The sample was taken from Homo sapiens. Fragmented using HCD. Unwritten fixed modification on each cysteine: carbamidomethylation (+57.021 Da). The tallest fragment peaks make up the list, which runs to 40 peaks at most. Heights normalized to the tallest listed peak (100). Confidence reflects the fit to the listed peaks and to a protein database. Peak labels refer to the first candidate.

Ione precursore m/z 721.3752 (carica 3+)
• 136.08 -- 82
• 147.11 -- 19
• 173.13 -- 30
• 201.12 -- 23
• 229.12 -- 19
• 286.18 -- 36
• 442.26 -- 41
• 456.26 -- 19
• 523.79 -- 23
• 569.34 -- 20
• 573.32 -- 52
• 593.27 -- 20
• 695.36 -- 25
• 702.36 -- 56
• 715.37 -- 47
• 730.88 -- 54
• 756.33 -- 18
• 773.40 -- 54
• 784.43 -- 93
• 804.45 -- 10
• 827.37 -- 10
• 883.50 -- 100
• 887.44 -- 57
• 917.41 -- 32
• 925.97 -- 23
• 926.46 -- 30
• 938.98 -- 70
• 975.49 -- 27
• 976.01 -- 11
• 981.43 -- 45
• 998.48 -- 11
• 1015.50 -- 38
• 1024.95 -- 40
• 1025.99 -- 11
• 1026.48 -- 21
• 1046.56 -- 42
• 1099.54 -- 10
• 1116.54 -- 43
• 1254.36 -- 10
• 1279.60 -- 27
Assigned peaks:
  883.50 b8
  784.43 b7
  136.08 Imm-Y
  938.98 b16++
  887.44 y8
  702.36 y6
  730.88 b13++
  773.40 y7
  573.32 y5
  715.37 precursor-H2O+++
  1116.54 y10
  1046.56 b9
  442.26 b8++
  1015.50 y9
  286.18 y3
  173.13 internal IS-CO
  1279.60 y11
  695.36 b12++
  201.12 internal IS
  523.79 b9++
  569.34 b5
  229.12 internal DI
  456.26 b4
  998.48 y9-NH3
Candidate: RIADISQVYTQNAEMRPLG
Est. probability: 99%
Molecular formula: C92H152N28O30S; Share of listed intensity explained: 76%; Bonds covered: 11 of 18; Organism: Homo sapiens; Order taken from the database: R1-D4, S6-Q7, M15-R16, P17-G19